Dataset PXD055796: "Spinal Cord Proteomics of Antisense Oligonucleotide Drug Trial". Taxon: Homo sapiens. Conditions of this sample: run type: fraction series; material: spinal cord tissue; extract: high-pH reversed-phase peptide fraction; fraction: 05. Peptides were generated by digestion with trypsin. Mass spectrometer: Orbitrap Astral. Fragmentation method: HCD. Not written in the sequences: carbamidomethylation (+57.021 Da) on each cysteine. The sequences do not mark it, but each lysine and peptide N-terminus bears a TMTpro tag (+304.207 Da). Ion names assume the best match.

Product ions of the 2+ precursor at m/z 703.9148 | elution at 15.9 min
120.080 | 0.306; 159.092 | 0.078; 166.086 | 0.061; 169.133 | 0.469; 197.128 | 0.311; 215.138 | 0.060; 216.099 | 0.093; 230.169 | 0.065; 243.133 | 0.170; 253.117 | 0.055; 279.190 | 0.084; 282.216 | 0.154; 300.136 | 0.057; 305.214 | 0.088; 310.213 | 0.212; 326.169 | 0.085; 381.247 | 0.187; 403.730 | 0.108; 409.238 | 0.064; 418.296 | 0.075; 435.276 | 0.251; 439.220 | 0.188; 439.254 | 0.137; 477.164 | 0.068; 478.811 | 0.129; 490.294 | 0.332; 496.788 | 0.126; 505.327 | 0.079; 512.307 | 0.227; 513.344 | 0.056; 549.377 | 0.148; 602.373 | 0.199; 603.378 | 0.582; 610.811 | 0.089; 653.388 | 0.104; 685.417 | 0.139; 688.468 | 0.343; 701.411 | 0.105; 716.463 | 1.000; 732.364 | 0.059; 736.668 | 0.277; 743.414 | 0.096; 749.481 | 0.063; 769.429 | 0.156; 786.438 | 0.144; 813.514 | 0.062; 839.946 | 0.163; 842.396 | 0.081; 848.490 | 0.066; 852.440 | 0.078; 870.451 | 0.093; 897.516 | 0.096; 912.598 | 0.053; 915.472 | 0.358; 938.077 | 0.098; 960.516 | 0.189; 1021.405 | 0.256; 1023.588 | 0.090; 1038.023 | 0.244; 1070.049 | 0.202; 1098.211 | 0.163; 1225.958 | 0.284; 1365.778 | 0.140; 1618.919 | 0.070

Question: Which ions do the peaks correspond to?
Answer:
ion	m/z
imm(F)	120.080
y1+	166.086
y2+	253.117
whole tag	305.214
int LPV	310.213
int GLLP	381.247
int PVLE	439.254
b2+	490.294
b3+	603.378
a4+	688.468
b4+	716.463
y7-H2O+	786.438
b5+	813.514

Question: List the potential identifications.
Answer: QGLLPVLESF [secure]